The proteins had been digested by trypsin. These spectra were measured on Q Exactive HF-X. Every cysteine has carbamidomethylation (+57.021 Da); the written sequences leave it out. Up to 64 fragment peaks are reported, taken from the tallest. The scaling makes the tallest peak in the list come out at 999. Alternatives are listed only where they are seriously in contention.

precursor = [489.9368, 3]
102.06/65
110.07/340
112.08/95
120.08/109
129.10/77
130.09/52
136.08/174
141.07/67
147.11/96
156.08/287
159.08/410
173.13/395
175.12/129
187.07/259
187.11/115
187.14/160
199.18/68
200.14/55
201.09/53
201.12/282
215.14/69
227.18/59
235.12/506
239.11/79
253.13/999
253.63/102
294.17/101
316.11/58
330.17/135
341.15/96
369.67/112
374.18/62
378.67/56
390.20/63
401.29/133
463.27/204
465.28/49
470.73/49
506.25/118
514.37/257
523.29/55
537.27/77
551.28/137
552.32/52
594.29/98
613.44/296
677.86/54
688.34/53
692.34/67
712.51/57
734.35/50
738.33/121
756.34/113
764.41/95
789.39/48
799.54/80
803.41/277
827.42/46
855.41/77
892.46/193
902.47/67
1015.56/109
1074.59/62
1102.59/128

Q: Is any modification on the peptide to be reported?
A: No modifications to list.

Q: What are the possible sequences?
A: ISIITHPQDPLPH
Assignment confidence: confident

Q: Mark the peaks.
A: {"110.07": "immonium H", "156.08": "y1", "173.13": "a2", "201.12": "b2", "235.12": "y2-H2O", "253.13": "y2", "341.15": "internal-PQD", "463.27": "y4", "465.28": "internal-IITH", "470.73": "y8++", "551.28": "internal-PQDPL", "677.86": "y12++", "688.34": "y6-H2O", "803.41": "y7", "1074.59": "a10", "1102.59": "b10"}